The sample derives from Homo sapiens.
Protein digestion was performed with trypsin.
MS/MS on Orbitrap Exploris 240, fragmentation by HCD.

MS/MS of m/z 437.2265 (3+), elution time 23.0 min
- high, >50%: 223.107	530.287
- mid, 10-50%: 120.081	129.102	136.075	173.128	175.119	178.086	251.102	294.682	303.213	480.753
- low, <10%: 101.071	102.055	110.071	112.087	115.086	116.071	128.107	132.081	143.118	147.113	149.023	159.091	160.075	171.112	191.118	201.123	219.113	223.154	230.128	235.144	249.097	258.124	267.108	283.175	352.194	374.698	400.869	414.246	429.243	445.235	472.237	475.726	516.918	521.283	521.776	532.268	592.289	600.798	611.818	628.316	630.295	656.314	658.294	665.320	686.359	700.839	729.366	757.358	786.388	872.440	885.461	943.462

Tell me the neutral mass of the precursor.
1308.658 Da [(m/z − 1.00728) × 3].

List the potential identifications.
{"SYVAWDREKR": "99%"}

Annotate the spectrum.
223.11: a2, 530.29: y8^2+, 480.75: y7^2+, 175.12: y1, 136.08: imm. Y, 303.21: y2, 251.10: b2, 294.68: y4^2+, 445.24: y6^2+, 159.09: imm. W, 521.78: y8-17^2+, 143.12: internal VA-28, 472.24: y7-17^2+, 611.82: y9^2+, 686.36: y5-17, 872.44: y6-17, 171.11: internal VA, 112.09: imm. R-17, 521.28: y8-18^2+, 230.13: internal AW-28, 102.06: imm. E, 352.19: y5^2+, 414.25: y3-18, 258.12: internal AW

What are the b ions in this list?
b2.

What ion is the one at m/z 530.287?
For m/z 530.287, the assignment is y8^2+: the last 8 residues (VAWDREKR), charge 2+.